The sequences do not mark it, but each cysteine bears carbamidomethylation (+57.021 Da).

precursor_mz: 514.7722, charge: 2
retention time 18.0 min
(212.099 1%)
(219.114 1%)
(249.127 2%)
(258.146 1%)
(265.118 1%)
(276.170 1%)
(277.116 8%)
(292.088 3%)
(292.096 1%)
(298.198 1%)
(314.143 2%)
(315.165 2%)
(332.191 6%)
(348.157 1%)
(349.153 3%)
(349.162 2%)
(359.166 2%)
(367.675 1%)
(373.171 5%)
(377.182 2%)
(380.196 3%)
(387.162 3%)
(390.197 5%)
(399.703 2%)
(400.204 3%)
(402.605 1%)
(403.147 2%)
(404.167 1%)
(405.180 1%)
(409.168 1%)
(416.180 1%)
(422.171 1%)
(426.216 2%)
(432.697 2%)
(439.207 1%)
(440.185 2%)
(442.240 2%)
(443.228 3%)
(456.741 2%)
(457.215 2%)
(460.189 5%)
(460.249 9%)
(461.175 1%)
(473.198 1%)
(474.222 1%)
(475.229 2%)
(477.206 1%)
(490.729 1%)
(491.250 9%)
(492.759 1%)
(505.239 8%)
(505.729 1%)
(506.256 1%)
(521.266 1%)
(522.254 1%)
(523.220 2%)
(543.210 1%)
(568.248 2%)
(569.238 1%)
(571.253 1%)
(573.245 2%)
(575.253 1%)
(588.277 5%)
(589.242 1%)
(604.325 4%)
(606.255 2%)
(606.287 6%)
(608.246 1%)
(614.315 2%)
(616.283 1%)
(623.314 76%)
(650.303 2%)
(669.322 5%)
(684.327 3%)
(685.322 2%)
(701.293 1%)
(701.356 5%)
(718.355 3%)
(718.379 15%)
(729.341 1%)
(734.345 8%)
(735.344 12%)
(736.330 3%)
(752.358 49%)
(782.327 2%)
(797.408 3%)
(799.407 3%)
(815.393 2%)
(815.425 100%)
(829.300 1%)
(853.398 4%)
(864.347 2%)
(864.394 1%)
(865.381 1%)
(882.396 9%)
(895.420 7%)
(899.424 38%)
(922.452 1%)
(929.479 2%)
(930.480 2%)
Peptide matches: {"VNPNLTNEK": 0.99}
Elemental formula: C43H73N13O16; Precursor error: +0.0 ppm; Explained intensity: 31%; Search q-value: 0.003; Neutral mass: 1027.530 Da; Stretches of unproven order: N7-K9
Ion assignments:
y3 390.197
y4 491.250
y5 604.325
y6 718.379
y7 815.425
y8 929.479
y2-H2O 258.146
y3-NH3 373.171
y4-NH3 474.222
y6-NH3 701.356
y7-H2O 797.408
y7-NH3++ 399.703
b5-NH3 521.266
p-NH3++ 506.256
int. NLTN 443.228
int. PNLTNE 669.322
y8 isotope 930.480

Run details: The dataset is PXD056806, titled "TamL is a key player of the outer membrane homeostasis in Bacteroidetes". The sample was prepared from Flavobacterium johnsoniae. Sample details: medium: CYE medium. Proteins were subjected to digestion with trypsin. The data come from timsTOF Pro.